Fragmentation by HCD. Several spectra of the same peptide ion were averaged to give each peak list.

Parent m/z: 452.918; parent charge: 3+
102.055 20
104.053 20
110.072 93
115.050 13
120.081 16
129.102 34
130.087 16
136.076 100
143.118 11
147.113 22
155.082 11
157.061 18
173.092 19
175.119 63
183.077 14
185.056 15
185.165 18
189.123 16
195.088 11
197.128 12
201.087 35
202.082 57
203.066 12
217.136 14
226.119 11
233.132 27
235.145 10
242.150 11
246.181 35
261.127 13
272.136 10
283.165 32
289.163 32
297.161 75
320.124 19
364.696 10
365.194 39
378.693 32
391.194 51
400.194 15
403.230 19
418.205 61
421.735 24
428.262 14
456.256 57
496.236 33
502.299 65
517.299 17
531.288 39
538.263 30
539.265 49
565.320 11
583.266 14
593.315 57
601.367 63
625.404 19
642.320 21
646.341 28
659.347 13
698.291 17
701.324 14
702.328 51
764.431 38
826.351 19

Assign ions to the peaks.
Imm-Y	136.076
Imm-H	110.072
b5^2	297.161
y4	502.299
y1	175.119
y5	601.367
b4	456.256
b5	593.315
y6	764.431
b6^2	378.693
Imm-E	102.055
y3	403.230
int HYV	400.194
a4	428.262
a5	565.320

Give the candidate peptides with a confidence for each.
REGLHYVVVER, confident, 99%